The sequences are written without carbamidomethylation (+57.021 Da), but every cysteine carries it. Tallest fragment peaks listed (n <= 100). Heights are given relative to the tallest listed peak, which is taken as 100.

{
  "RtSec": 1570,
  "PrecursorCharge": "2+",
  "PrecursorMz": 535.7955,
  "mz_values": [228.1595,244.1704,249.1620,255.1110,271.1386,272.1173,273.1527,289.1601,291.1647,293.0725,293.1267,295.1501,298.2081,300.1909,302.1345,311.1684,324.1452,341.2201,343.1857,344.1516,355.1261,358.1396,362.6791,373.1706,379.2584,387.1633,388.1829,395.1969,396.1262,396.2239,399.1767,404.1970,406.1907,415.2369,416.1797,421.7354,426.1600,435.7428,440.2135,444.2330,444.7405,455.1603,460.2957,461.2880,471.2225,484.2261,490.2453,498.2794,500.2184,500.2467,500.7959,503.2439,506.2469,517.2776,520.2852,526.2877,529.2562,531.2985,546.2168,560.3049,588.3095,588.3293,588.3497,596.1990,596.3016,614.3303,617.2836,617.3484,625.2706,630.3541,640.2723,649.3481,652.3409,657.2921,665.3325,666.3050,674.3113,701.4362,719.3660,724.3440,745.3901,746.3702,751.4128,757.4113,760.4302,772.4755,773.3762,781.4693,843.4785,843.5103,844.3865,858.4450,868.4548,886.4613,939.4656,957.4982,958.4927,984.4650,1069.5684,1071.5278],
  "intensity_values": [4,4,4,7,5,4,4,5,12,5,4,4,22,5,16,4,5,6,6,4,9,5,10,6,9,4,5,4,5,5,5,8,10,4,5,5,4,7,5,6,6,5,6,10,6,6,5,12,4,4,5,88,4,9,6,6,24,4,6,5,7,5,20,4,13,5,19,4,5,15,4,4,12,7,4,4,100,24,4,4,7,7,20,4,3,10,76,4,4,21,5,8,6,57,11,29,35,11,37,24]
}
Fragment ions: y3 +SGK (291.1647), y4 +N[Deamidated] (406.1907), y5 +P (503.2439), y6 +N (617.2836), y7 +G (674.3113), y8 +V (773.3762), y9 +L (886.4613), y10 +A (957.4982), b3 +IAL (298.2081), y3-H2O (273.1527), y4-H2O (388.1829), y7-NH3 (657.2921), y9-H2O (868.4548), internal-VGN (271.1386)
Top candidate: IALVGNPN[Deamidated]SGK 98%
Modifications: deamidation on N8; Formula: C46H79N13O16; Matched intensity: 39%; Cleavages seen: 8 of 10; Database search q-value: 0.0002; From protein: Ferrous iron transport protein B (CCNA_00749, A0A0H3C5G5); Position in protein: 18-28; Protein's organism: Caulobacter vibrioides; Observed mass: 1069.576 Da; Stretches of unproven order: S9-K11

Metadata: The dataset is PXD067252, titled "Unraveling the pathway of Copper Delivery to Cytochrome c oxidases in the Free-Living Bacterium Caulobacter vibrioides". The sample is from Caulobacter vibrioides NA1000. Sample details: strain: NA1000; material: whole cells. Peptides were produced with trypsin as the protease. Which instrument? timsTOF Pro.